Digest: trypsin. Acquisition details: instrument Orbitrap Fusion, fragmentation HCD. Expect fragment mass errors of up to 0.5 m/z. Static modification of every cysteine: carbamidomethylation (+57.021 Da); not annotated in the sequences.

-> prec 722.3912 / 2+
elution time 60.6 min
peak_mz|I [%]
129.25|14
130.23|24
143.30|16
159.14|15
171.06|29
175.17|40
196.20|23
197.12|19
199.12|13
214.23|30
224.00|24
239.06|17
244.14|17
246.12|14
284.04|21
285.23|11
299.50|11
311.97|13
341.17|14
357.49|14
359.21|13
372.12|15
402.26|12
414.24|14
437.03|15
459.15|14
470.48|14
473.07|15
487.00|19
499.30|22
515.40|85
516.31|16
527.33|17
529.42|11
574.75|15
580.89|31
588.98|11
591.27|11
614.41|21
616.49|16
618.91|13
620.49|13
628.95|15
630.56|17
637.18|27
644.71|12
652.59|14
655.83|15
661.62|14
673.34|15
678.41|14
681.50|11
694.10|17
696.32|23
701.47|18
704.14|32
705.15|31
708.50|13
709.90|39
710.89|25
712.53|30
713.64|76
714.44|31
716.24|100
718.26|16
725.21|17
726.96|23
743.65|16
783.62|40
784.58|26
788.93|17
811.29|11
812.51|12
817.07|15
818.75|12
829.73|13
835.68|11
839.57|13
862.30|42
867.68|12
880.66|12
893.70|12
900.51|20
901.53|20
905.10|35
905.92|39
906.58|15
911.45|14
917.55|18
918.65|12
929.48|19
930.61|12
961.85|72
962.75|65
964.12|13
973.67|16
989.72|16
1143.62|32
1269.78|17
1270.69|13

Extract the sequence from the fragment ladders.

Precursor m/z 722.3912, charge 2+, neutral mass 1442.768 Da.

From a start of water plus a proton (19.018), the y ions read from the C-terminal end:
y1 175.17: +156.15 = R
y3 402.26: +227.09 = a gap (could be A + R, or K/Q + V, or L/I + N, in either order)
y4 515.40: +113.14 = L/I
y5 630.56: +115.16 = D
y6 701.47: +70.91 = A
y8 917.55: +216.08 = a gap (could be D + T, or E + S, in either order)
Beyond the last y ion, up to the whole peptide (MH+): 526.23 = a gap that this step does not resolve

b ladder, read from the N-terminal end, beginning with a proton (1.007):
b2 171.06: +170.05 = a gap (could be A + V, or G + L/I, in either order)
b3 284.04: +112.98 = L/I
b4 341.17: +57.13 = G
b5 527.33: +186.16 = W
b6 614.41: +87.08 = S
b ion 929.48: +315.07 = a gap (could be E + W, in either order)
b ion 1269.78: +340.30 = a gap that this step does not resolve
Whole peptide (MH+, less water) minus the last b ion: 155.98 = R

The complement of y 701.47 lies 128.90 from b 614.41: E

Reading, N- to C-terminus: (170.05 Da)LGWSEADL(227.09 Da)R (unresolved stretches are given as masses). L is written for L/I.

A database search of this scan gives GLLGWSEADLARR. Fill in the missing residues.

GL weighs 170.106, for the gap of 170.05.
AR weighs 227.138, for the gap of 227.09.
Whole peptide: calculated 1442.763 Da, measured 1442.768.

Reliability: 0.99
Ions assigned: y1 (175.17), y3 (402.26), y4 (515.40), y5 (630.56), y6 (701.47), y8 (917.55), y10(2+) (580.89), y12(2+) (694.10), b2 (171.06), b3 (284.04), b4 (341.17), b5 (527.33), b6 (614.41), b9 (929.48), b12 (1269.78), b9-18 (911.45), a2 (143.30), a5 (499.30), p-18(2+) (713.64), Imm-W (159.14), y4 13C (516.31), y8 13C (918.65), b9 13C (930.61), b12 13C (1270.69)